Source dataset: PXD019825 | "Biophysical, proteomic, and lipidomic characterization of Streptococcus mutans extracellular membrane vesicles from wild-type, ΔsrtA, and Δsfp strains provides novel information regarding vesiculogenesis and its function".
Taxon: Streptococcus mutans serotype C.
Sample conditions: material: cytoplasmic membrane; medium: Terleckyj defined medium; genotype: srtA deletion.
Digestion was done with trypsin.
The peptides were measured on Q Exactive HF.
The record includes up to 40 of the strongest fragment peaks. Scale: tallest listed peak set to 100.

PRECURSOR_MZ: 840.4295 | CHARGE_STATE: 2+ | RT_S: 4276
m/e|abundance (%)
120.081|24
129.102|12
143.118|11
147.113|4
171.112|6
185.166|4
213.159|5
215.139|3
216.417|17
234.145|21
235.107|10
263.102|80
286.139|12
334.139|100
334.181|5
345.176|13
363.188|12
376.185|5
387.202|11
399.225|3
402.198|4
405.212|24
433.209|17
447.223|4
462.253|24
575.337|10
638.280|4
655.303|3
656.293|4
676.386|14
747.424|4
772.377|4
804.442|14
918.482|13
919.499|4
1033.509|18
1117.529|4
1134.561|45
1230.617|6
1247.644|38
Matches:
1. FDAVLTDNGATIVESK: confident, 99%
PTMs: none; Molecular formula: C73H118N18O27; Mass error: +1.8 ppm; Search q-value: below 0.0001; Species: Streptococcus mutans; Precursor neutral mass: 1678.844 Da; Order taken from the database: F1-D2
Interpreted peaks:
m/z 334.139: b3+
m/z 263.102: b2+
m/z 1134.561: y11+
m/z 1247.644: y12+
m/z 462.253: y4+
m/z 405.212: a4+
m/z 120.081: imm(F)
m/z 234.145: y2+
m/z 1033.509: y10+
m/z 433.209: b4+
m/z 804.442: y8+
m/z 676.386: y6+
m/z 345.176: y3-H2O+
m/z 918.482: y9+
m/z 286.139: internal DAV
m/z 363.188: y3+
m/z 129.102: y1-H2O+
m/z 143.118: internal AV-CO
m/z 235.107: a2+
m/z 575.337: y5+
m/z 1230.617: y12-NH3+
m/z 171.112: internal AV
m/z 213.159: internal VL
m/z 1117.529: y11-NH3+
m/z 747.424: y7+
m/z 185.166: internal VL-CO
m/z 147.113: y1+
m/z 399.225: internal DAVL
m/z 215.139: internal LT